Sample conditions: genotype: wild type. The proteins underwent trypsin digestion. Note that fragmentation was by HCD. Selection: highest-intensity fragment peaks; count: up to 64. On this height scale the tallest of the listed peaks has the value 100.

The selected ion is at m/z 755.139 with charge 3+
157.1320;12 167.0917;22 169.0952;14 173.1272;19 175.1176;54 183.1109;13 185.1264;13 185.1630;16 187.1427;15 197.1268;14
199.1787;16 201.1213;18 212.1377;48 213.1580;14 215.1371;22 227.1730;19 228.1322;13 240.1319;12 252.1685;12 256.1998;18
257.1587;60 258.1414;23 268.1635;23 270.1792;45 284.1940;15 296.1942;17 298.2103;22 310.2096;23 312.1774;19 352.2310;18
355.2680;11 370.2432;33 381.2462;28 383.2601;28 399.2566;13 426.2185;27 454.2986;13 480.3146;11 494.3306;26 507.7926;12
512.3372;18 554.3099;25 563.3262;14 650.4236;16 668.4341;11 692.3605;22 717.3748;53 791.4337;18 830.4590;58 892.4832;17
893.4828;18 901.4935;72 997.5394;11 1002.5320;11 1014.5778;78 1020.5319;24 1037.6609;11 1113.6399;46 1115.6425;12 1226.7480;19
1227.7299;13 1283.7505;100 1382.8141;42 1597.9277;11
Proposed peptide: [Carbamidomethyl]-AKLLALTLVGLVLALYKNHR (prob. 0.75)
Precursor neutral mass: 2262.395 Da
Assignments: LA-CO internal = 157.13, y1 = 175.12, LA internal = 185.13, LV-CO internal = 185.16, LT-CO internal = 187.14, LT-H2O internal = 197.13, LL-CO internal = 199.18, LV internal = 213.16, LT internal = 215.14, LL internal = 227.17, b2-NH3 = 240.13, b2 = 257.16, LVG internal = 270.18, VLA internal = 284.19, LLA internal = 298.21, y2 = 312.18, b3-H2O = 352.23, KLL internal = 355.27, b3 = 370.24, LVGL internal = 383.26, LALT internal = 399.26, y3 = 426.22, y8++ = 507.79, y4 = 554.31, b6-NH3 = 650.42, y5 = 717.37, y6 = 830.46, y7 = 901.49, y8 = 1014.58, b10 = 1037.66, y9 = 1113.64, y11 = 1283.75, y12 = 1382.81